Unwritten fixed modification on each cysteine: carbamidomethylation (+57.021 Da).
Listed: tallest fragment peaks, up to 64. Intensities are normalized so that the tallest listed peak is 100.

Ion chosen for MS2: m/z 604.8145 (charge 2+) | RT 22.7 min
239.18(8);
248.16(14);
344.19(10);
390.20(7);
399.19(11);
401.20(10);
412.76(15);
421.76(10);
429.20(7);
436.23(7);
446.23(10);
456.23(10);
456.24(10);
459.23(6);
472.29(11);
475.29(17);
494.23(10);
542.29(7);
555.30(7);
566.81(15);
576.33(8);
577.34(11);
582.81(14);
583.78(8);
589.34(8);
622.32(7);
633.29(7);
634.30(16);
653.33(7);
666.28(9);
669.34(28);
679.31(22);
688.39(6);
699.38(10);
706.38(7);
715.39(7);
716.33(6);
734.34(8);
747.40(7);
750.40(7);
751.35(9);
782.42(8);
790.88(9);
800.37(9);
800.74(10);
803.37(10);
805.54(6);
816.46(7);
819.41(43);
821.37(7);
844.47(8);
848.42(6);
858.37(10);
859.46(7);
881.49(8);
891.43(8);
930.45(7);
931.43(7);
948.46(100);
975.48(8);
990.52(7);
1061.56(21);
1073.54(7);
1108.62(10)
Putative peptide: FLENETLNTK 0.99
Modifications: none
Calculated mass: 1207.6085 Da
Mass error: +4.9 ppm
Cleavages seen: 6 of 9
Order not shown by the fragments: N4-E5, L7-N8, T9-K10
Fragment annotation: 248.16 = y2 | 344.19 = y3-H2O | 390.20 = b3 | 401.20 = y7-H2O++ | 475.29 = y4 | 576.33 = y5 | 633.29 = b5 | 716.33 = b6-H2O | 734.34 = b6 | 819.41 = y7 | 930.45 = y8-H2O | 931.43 = y8-NH3 | 948.46 = y8 | 1061.56 = y9

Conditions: The sample was obtained from Chlamydomonas reinhardtii. Experimental condition: material: purified mitochondria; extract: immunoprecipitation eluate. For digestion, trypsin was used. Instrument = Q Exactive.